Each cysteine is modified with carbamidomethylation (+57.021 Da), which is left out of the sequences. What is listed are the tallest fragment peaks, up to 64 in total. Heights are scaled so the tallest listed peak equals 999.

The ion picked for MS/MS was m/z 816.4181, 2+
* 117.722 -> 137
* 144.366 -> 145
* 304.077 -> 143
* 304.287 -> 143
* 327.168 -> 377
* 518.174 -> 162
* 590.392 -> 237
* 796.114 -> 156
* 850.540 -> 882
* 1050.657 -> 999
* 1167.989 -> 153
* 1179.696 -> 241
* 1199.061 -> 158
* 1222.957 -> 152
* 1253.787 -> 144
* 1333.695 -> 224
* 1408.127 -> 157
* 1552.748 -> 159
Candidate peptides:
#1 GDS[Phospho]LETVFLTITKK (prob. 0.90)
Modifications: phosphorylation on S3 | Chemical formula: C70H119N16O26P | Monoisotopic mass: 1630.8219 Da | Error: -0.2 ppm | Bond coverage: 4 of 13 | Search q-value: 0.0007 | Protein: m7GpppN-mRNA hydrolase NUDT17 (A0A913X1G7) | Residues: 316-329 | Taxon: Exaiptasia diaphana | Precursor neutral mass: 1630.822 Da
Assigned peaks:
- 1050.657: y9
- 850.540: y7
- 1179.696: y10
- 590.392: y5

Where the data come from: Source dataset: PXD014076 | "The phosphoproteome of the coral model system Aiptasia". Sample species: Exaiptasia diaphana. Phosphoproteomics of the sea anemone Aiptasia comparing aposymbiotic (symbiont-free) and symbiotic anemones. Recorded for this sample: material: whole anemones; extract: TiO2 phosphopeptide enrichment after high pH fractionation. The digest was prepared with trypsin. Fragment peaks have been charge-reduced to 1+ wherever their charge could be determined.